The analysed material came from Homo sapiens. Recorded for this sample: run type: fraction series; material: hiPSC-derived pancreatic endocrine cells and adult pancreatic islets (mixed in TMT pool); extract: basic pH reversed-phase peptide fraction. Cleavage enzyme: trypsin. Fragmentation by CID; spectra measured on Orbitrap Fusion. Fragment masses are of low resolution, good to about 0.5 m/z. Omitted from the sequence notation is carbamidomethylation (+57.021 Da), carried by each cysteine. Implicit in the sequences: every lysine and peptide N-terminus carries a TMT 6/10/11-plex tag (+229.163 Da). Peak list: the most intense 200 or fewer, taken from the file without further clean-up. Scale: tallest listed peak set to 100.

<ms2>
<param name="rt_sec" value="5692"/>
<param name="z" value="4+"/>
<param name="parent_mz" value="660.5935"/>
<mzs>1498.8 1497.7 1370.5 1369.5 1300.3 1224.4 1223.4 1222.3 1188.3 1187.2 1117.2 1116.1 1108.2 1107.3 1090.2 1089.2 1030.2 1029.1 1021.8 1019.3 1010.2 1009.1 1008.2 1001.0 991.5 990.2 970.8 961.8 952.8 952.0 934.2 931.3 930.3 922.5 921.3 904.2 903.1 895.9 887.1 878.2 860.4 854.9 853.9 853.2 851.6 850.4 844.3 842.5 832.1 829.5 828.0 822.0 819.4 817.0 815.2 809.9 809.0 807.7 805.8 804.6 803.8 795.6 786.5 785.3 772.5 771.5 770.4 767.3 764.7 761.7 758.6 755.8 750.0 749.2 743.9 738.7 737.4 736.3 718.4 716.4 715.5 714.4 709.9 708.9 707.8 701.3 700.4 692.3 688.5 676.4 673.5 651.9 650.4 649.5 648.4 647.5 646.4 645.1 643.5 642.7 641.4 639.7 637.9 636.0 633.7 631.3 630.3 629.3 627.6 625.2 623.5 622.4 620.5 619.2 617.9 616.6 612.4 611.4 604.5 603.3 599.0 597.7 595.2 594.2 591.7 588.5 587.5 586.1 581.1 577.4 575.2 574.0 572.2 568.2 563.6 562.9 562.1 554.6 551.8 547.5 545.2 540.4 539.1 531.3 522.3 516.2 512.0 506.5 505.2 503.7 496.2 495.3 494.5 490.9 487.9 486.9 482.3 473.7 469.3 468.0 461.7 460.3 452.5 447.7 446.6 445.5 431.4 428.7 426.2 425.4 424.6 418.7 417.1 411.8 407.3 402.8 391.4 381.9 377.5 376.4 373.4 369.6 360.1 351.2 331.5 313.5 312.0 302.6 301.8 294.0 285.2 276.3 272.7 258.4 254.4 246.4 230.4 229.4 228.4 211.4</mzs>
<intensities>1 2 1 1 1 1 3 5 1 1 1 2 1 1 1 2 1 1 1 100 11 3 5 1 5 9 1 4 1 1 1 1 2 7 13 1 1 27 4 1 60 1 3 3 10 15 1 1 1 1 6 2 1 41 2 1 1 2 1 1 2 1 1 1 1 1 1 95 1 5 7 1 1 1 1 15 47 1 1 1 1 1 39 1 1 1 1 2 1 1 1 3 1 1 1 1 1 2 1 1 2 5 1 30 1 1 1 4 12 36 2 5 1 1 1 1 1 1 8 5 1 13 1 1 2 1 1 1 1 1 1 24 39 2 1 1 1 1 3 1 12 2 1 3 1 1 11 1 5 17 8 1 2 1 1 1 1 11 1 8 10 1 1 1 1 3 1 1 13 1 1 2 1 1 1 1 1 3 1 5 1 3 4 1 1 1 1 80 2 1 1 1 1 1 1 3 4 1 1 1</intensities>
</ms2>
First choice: TYGADLASVDFQHASEDARK
Certainty: 99%
Modifications: only the fixed ones
Theoretical neutral mass: 2638.3393 Da
Explained intensity: 50%
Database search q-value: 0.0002
Precursor neutral mass: 2638.345 Da
Stretches of unproven order: T1-A4, S8-V9, S15-E16, A18-R19
Interpreted peaks:
m/z 376.4: y1
m/z 377.5: y1 iso1
m/z 468.0: y6++
m/z 473.7: y10+++
m/z 503.7: y7++
m/z 512.0: y11+++
m/z 572.2: y8++
m/z 574.0: y13+++
m/z 597.7: y14+++
m/z 603.3: y3
m/z 622.4: b4
m/z 623.5: b4 iso1
m/z 636.0: y9++
m/z 737.4: b5
m/z 767.3: y11++
m/z 850.4: b6
m/z 860.4: y13++
m/z 895.9: y14++
m/z 921.3: b7
m/z 961.8: b16++
m/z 1019.3: b17++